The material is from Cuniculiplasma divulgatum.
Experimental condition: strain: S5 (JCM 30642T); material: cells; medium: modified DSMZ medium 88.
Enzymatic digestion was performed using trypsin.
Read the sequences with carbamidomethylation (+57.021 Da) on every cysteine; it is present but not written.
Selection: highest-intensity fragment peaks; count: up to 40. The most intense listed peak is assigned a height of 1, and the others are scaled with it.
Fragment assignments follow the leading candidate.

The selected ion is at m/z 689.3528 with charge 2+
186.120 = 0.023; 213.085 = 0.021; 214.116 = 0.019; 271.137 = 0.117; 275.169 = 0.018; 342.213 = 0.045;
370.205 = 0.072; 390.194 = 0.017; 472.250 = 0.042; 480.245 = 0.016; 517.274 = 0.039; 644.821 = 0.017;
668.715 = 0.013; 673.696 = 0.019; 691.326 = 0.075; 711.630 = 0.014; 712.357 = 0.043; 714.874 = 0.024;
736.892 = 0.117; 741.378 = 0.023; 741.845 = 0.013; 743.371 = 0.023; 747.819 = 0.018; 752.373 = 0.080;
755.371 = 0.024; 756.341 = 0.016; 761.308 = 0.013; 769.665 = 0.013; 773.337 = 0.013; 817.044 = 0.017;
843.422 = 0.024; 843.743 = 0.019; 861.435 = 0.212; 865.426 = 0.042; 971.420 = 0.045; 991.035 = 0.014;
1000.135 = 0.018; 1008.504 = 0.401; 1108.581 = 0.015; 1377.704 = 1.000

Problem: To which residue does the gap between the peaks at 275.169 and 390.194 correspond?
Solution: Gap of 115.025 observed, consistent with residue mass 115.027 for aspartate (D).

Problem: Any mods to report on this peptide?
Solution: No.

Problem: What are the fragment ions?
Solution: y2+ +QK at 275.169, y3+ +D at 390.194, y6+ +SVD at 691.326, y8+ +GI at 861.435, y9+ +F at 1008.504, b3+ +GVN at 271.137, b4+ +V at 370.205, b5+ +F at 517.274, y8-H2O+ at 843.422, a4+ at 342.213

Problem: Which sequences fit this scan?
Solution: GVNVFGISVDDQK (99%)

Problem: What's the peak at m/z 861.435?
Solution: m/z 861.435, ion y8+, the last 8 residues (GISVDDQK), charge 1+.

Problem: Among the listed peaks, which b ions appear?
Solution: b3, b4 and b5.

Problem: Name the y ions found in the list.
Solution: y2, y3, y6, y8 and y9.

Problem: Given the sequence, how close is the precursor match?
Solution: A theoretical m/z of 689.3541 puts the error at -1.8 ppm.